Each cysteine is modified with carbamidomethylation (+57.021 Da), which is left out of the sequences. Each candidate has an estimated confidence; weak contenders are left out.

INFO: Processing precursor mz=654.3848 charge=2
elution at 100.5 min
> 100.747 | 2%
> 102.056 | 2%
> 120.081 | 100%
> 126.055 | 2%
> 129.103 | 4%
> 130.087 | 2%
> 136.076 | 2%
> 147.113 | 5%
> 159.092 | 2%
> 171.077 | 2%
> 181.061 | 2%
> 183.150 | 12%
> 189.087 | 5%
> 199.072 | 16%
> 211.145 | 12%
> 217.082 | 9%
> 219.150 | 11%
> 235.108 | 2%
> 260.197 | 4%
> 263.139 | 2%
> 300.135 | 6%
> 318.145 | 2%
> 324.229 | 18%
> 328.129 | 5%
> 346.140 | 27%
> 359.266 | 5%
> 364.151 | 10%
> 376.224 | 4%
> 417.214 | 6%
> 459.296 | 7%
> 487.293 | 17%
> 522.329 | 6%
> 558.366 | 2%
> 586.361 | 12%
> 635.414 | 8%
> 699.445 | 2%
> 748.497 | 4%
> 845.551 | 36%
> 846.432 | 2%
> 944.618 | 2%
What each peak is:
ion	m/z
immonium F	120.081
y_7	845.551
b_3-H2O	346.140
internal PIL	324.229
internal PILY	487.293
b_2-H2O	199.072
internal PILYV	586.361
internal PI-CO	183.150
internal PI	211.145
b_3	364.151
b_2	217.082
y_5	635.414
y_4	522.329
y_3	359.266
y_1	147.113
a_2	189.087
y_2	260.197
internal LYV	376.224
y_6	748.497
y_1-H2O	129.103
internal PILYVL	699.445
immonium Y	136.076
y_8	944.618
internal SF	235.108
internal YV	263.139
a_1	102.056
y_1-NH3	130.087
Ranked matches:
  ESFVPILYVLK (secure)
Calculated mass: 1306.7537 Da
Explained intensity: 86%
Backbone bonds with an ion: 9 of 10
Order not shown by the fragments: E1-S2

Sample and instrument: Proteins were digested with trypsin. Instrument = Q Exactive.